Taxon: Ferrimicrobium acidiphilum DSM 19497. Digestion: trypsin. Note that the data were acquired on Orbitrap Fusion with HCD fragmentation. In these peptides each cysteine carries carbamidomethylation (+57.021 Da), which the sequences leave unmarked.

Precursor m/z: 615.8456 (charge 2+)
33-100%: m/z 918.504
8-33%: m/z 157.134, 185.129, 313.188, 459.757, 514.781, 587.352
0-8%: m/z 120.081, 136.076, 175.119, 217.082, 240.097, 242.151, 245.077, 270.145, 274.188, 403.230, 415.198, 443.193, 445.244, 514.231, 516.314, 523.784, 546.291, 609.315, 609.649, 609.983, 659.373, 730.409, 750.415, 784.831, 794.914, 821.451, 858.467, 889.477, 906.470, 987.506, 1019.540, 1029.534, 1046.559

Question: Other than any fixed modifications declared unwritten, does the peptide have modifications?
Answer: Negative.

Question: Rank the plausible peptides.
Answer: AIQPAYALEVR
Reliability: 99%
Competing matches: -

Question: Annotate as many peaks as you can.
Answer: y1 +R (175.12), y2 +V (274.19), y3 +E (403.23), y4 +L (516.31), y5 +A (587.35), y6 +Y (750.42), y7 +A (821.45), y8 +P (918.50), y8++ (459.76), y9 +Q (1046.56), y9++ (523.78), b2 +AI (185.13), b3 +Q (313.19), y9-NH3 (1029.53), y9-H2O++ (514.78), a2 (157.13), internal IQ (242.15), imm. Y (136.08)

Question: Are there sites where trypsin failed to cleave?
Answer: None.

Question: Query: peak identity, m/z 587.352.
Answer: Identity of m/z 587.352: y5 - the last 5 residues (ALEVR), charge 1+.

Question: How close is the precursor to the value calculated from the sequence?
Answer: Theoretical m/z = 615.8457, thus error = -0.1 ppm.